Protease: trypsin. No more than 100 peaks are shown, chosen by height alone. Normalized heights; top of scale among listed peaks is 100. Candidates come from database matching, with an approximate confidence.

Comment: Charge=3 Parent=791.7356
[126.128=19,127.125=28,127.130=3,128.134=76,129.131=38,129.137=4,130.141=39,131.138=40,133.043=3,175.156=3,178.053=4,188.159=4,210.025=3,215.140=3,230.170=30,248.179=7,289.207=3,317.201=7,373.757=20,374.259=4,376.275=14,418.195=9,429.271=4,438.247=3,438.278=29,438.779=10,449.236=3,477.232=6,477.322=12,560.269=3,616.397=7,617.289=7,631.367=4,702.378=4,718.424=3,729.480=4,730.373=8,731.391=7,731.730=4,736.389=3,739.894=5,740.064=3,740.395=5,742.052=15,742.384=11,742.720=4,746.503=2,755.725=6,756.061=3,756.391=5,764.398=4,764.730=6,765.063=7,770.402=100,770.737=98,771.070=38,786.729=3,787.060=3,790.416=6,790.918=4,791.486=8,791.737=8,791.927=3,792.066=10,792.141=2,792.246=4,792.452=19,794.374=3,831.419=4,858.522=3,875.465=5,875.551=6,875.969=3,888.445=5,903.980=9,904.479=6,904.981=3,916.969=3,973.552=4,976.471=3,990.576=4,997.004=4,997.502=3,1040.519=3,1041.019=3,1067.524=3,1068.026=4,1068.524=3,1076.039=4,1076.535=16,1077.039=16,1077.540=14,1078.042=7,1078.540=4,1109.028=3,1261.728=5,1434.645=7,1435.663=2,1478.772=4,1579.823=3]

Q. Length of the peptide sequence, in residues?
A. The peptide has 17 residues.

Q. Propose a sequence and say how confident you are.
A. [TMT6plex]-SC[Carbamidomethyl]M[Oxidation]GLTGC[Carbamidomethyl]GTIDELRTK[TMT6plex] [very high, 99%]

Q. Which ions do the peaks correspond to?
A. 126.128 [tag reporter], 127.125 [tag reporter], 127.130 [tag reporter], 128.134 [tag reporter], 129.131 [tag reporter], 129.137 [tag reporter], 130.141 [tag reporter], 131.138 [tag reporter], 133.043 [imm C(cam)], 230.170 [whole tag], 289.207 [a_1], 317.201 [b_1], 373.757 [y_4++], 374.259 [y_4++ iso1], 376.275 [y_1], 429.271 [y_5-H2O++], 438.278 [y_5++], 438.779 [y_5++ iso1], 449.236 [a_2], 477.232 [b_2], 477.322 [y_2], 560.269 [b_3-CH4SO], 616.397 [y_3-NH3], 617.289 [b_4-CH4SO], 631.367 [y_9++], 702.378 [y_10-H2O++], 729.480 [y_4-NH3], 730.373 [b_5-CH4SO], 739.894 [y_11++], 740.395 [y_11++ iso1], 746.503 [y_4], 770.402 [p-CH4SO+++], 770.737 [p-CH4SO+++ iso1], 771.070 [p-CH4SO+++ iso2], 791.737 [p+++], 792.066 [p+++ iso1], 794.374 [b_5], 831.419 [b_6-CH4SO], 858.522 [y_5-NH3], 875.465 [y_14++], 875.551 [y_5], 875.969 [y_14++ iso1], 888.445 [b_7-CH4SO], 973.552 [y_6-NH3], 990.576 [y_6], 1261.728 [y_9], 1434.645 [b_12-CH4SO], 1478.772 [y_11], 1579.823 [y_12]